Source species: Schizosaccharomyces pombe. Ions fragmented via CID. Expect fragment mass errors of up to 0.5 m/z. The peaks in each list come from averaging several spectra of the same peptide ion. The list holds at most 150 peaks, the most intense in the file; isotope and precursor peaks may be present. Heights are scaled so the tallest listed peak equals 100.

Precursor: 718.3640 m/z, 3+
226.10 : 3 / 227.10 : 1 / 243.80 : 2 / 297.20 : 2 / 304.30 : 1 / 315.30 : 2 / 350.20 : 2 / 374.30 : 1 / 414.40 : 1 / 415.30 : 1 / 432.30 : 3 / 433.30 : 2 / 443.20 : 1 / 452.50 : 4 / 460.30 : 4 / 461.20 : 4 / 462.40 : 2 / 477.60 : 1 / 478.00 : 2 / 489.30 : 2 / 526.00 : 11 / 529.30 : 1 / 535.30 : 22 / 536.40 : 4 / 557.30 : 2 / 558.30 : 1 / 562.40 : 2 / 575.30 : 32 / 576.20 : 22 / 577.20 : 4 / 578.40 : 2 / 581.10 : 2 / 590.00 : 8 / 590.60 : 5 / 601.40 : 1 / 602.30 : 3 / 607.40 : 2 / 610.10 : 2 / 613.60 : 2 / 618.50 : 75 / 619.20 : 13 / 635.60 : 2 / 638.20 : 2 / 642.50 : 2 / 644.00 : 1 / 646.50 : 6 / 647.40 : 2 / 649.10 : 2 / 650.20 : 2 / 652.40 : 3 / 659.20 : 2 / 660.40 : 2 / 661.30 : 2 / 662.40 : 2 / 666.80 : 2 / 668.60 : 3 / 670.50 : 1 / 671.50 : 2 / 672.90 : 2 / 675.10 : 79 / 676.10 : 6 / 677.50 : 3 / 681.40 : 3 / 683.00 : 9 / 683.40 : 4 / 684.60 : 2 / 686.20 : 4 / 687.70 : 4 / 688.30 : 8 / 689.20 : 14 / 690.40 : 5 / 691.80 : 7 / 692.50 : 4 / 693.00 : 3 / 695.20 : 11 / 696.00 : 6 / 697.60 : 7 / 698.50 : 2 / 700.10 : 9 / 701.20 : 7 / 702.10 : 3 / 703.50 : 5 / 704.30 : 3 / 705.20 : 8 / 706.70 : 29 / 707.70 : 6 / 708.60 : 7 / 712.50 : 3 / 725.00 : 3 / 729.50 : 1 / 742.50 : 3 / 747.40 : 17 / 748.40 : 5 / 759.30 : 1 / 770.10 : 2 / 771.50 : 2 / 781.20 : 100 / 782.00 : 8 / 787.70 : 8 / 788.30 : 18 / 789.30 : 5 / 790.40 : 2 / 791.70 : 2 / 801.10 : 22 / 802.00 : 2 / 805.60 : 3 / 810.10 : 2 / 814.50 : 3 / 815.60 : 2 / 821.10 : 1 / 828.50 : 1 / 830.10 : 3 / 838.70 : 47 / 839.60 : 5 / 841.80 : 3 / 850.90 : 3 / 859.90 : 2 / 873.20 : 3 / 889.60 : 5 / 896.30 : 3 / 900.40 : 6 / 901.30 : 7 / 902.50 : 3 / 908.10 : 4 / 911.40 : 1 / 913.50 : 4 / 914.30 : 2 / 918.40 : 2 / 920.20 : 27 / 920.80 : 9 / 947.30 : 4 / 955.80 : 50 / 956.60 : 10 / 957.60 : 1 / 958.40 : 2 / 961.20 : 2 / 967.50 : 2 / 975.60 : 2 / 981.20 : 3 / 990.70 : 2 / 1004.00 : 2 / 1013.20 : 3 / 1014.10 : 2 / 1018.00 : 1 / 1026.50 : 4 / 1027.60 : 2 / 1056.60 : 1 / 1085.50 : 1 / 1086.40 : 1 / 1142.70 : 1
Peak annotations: 535.30: y4; 747.40: y6 +PD; 526.00: y8++ +FR; 590.00: y9++ +Q; 618.50: y10++ +G; 675.10: y11++ +L; 781.20: y13++ +LV; 838.70: y14++ +D; 920.20: y15++ +Y; 955.80: y16++ +A; 918.40: b8; 575.30: b5-H2O; 689.20: b6-NH3; 788.30: b7-NH3; 801.10: b14-H2O++; 536.40: y4 iso1; 748.40: y6 iso1; 789.30: b7-NH3 iso1
Best match: QDAYDLVLGQFRPDVNFR
Est. probability: 0.99
PTMs: none | Formula: C97H145N27O29 | Intensity explained: 53% | Backbone bonds with an ion: 10 of 17 | Order not shown by the fragments: Q1-D2, L6-V7, F11-R12, P13-D14, V15-R18